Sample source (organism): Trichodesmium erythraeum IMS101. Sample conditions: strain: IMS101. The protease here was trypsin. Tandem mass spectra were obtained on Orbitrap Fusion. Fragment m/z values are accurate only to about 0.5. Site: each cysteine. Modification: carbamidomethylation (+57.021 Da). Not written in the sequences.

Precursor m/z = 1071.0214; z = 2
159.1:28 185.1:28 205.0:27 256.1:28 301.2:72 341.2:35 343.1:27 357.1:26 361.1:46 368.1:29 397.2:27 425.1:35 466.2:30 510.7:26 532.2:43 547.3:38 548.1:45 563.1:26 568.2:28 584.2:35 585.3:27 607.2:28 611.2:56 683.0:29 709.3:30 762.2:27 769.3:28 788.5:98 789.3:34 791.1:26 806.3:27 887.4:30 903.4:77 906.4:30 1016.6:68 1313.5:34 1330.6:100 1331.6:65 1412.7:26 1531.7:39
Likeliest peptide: GM[Oxidation]YGWTVNSLIDNALESVR
How sure: confident, 99%
Molecular formula: C93H145N25O31S
Calculated mass: 2140.0259 Da
Backbone bonds with an ion: 9 of 18
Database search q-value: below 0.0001
Source protein: Peptidase S8 and S53, subtilisin, kexin, sedolisin (Tery_2365, Q112I9)
Residues: 561-579
Order not shown by the fragments: G1-M2, T6-V7, N8-L10, N13-E16, S17-R19
Matched peaks:
y3 +SVR	361.1
y7	788.5
y8 +D	903.4
y9 +I	1016.6
y12 +NSL	1330.6
y16++	887.4
b2 +GM[Oxidation]	205.0
b3 +Y	368.1
b4 +G	425.1
b5 +W	611.2
y2-H2O	256.1
y3-H2O	343.1
y13-NH3	1412.7
a4	397.2
imm(W)	159.1
y7 M+1	789.3
y12 M+1	1331.6